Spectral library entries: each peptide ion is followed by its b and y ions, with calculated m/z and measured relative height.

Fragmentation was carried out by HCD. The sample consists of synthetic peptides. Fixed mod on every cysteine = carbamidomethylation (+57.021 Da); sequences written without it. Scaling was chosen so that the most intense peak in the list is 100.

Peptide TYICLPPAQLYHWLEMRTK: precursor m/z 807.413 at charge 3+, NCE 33
147.113  5% "y1"
265.118  30% "b2"
378.202  7% "b3"
535.302  5% "y4"
538.233  4% "b4"
664.345  3% "y5"
777.429  4% "y6"
788.409  4% "y12++"
822.406  5% "b13++"
836.935  12% "y13++"
885.461  100% "y14++"
916.460  6% "b8"
942.003  8% "y15++"
963.508  6% "y7"
1022.019  9% "y16++"
1078.561  4% "y17++"
1087.040  3% "b17++"
1100.567  6% "y8"
1263.630  5% "y9"
1376.714  3% "y10"
1672.863  1% "y13"

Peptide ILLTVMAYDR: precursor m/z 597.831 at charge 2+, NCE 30
175.119  14% "y1"
227.175  99% "b2"
290.146  2% "y2"
340.259  13% "b3"
441.307  9% "b4"
453.209  9% "y3"
484.747  2% "y8++"
524.246  26% "y4"
540.376  3% "b5"
655.287  68% "y5"
754.355  50% "y6"
855.403  79% "y7"
968.487  100% "y8"
1081.571  11% "y9"

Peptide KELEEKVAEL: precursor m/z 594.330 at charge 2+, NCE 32
132.102  36% "y1"
258.145  56% "b2"
261.145  19% "y2"
332.182  19% "y3"
371.229  42% "b3"
428.742  17% "b7++"
431.250  6% "y4"
464.261  33% "b8++"
500.271  53% "b4"
528.782  53% "b9++"
559.345  36% "y5"
629.314  81% "b5"
688.388  44% "y6"
757.409  69% "b6"
817.430  42% "y7"
856.477  72% "b7"
927.515  64% "b8"
930.514  100% "y8"
1056.557  19% "b9"
1059.557  53% "y9"

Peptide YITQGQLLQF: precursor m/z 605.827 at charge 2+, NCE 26
166.086  85% "y1"
277.155  19% "b2"
294.145  64% "y2"
407.229  10% "y3"
520.313  7% "y4"
563.282  8% "b5"
691.341  39% "b6"
804.425  100% "b7"
917.509  45% "b8"
934.499  7% "y8"
1045.568  25% "b9"

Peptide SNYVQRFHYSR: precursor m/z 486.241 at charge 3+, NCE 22
202.082  29% "b2"
281.640  2% "y4++"
365.146  10% "b3"
425.214  8% "y3"
433.225  7% "y6++"
464.214  2% "b4"
497.254  31% "y7++"
516.754  6% "b8++"
546.789  56% "y8++"
562.273  4% "y4"
628.320  100% "y9++"
685.342  10% "y10++"

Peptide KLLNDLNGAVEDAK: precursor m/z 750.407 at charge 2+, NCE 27
147.113  33% "y1"
218.150  100% "y2"
333.177  33% "y3"
355.270  17% "b3"
462.219  33% "y4"
584.340  33% "b5"
689.346  33% "y7"
803.389  50% "y8"
916.473  50% "y9"
939.526  17% "b9"
1031.500  33% "y10"
1038.594  17% "b10"
1145.543  50% "y11"
1258.627  83% "y12"
1282.664  50% "b12"
1353.701  17% "b13"
1371.711  33% "y13"

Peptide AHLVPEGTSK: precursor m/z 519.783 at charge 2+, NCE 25
147.113  8% "y1"
209.103  100% "b2"
234.145  6% "y2"
322.187  62% "b3"
392.214  9% "y4"
421.256  28% "b4"
484.264  25% "y9++"
618.309  75% "y6"
647.351  2% "b6"
704.373  1% "b7"
717.378  48% "y7"
805.420  4% "b8"
830.462  82% "y8"
892.452  2% "b9"

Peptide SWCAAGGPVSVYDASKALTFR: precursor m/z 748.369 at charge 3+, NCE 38
175.119  39% "y1"
274.119  85% "b2"
322.187  8% "y2"
423.235  22% "y3"
434.149  22% "b3"
504.777  6% "y9++"
536.319  11% "y4"
586.309  16% "y10++"
607.356  32% "y5"
679.359  17% "y12++"
728.893  5% "y13++"
735.451  18% "y6"
777.420  11% "y14++"
822.483  19% "y7"
834.441  12% "y16++"
893.520  67% "y8"
905.478  5% "y18++"
1008.547  50% "y9"
1171.611  100% "y10"
1270.679  39% "y11"
1357.711  73% "y12"
1456.779  9% "y13"
1553.832  7% "y14"

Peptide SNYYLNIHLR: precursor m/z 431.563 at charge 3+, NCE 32
175.119  30% "y1"
202.082  51% "b2"
213.135  10% "y3++"
269.677  9% "y4++"
288.203  28% "y2"
326.698  19% "y5++"
365.146  3% "b3"
383.240  35% "y6++"
425.262  73% "y3"
464.772  11% "y7++"
538.346  47% "y4"
546.303  1% "y8++"
652.389  100% "y5"
765.473  70% "y6"
928.536  16% "y7"